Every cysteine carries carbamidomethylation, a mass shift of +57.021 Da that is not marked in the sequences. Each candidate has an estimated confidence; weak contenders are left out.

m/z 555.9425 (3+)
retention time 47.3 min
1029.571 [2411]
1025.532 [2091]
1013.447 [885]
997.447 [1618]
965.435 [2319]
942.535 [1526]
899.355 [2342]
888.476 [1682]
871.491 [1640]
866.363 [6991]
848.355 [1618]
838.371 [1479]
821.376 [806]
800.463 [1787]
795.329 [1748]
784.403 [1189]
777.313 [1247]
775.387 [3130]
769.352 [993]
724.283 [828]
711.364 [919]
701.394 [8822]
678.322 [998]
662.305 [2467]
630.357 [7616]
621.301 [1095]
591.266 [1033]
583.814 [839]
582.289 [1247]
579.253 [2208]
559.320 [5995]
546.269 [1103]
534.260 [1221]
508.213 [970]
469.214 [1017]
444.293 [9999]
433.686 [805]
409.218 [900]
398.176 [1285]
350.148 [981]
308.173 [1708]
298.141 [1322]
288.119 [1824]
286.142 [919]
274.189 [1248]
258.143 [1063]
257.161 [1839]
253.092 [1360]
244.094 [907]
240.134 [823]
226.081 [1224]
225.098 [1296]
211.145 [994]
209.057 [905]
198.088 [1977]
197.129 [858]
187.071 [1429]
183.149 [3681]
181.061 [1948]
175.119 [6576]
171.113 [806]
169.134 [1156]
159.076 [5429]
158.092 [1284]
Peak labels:
y1 +R	175.12
y2 +V	274.19
y4 +GL	444.29
y5 +D	559.32
y6 +A	630.36
y7 +A	701.39
y8 +V	800.46
y9 +A	871.49
y10 +A	942.54
y11 +S	1029.57
y12++ +H	583.81
b2 +TG	159.08
b3 +E	288.12
b7	724.28
b8 +A	795.33
b9 +A	866.36
b9++	433.69
b10 +V	965.44
y1-NH3	158.09
y2-NH3	257.16
b8-H2O	777.31
b9-H2O	848.36
a9	838.37
int(AV)	171.11
int(GE)	187.07
int(HS)	225.10
int(ADG)	244.09
int(DH)	253.09
int(DGL)	286.14
int(PDH)	350.15
int(PDHSA)	508.21
int(PDHSAA)	579.25
Best match: TGEPDHSAAVAADGLVR
Estimated confidence: 99%
Alternatives: none found
Modified residues: none
Chemical formula: C69H112N22O26
Error: -3.7 ppm
Matched intensity: 66%
Backbone bonds with an ion: 13 of 16
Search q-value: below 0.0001
Species: Cupriavidus metallidurans
Measured neutral mass: 1664.806 Da
Order taken from the database: T1-G2, P4-D5, G14-L15

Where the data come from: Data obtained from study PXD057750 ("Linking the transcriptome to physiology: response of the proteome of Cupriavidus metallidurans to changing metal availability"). Species sampled: Cupriavidus metallidurans CH34. Conditions of this sample: medium: Tris-buffered mineral salt medium with sodium gluconate. The enzyme used for digestion was trypsin. For these measurements the instrument was Orbitrap Exploris 480 and fragmentation was done by HCD.